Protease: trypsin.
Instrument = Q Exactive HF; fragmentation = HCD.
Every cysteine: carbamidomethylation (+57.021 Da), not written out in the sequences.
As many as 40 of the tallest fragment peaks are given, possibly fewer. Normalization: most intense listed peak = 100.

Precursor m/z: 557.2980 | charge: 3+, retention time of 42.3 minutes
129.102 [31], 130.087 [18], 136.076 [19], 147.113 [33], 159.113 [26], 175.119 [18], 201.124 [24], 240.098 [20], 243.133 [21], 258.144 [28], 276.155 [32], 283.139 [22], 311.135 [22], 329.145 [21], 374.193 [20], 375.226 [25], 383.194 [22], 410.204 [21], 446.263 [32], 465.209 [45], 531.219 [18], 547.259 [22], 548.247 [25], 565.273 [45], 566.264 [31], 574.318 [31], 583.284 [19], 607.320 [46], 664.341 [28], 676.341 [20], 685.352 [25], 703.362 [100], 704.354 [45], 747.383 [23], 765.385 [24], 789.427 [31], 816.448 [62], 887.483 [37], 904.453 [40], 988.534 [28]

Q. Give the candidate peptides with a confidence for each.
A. QPANATVATIEQAVEK - very strong, 98%

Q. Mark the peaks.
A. 129.102: y1-H2O | 130.087: y1-NH3 | 147.113: y1 | 201.124: int TV | 243.133: int IE | 258.144: y2-H2O | 276.155: y2 | 283.139: int PAN | 311.135: int EQA-H2O | 329.145: int EQA | 375.226: y3 | 446.263: y4 | 465.209: b5-NH3 | 565.273: b6-H2O | 566.264: b6-NH3 | 574.318: y5 | 583.284: b6 | 664.341: b7-H2O | 685.352: y6-H2O | 703.362: y6 | 816.448: y7 | 988.534: y9

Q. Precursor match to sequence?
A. The m/z should be 557.2967 in theory, so the error is +2.3 ppm.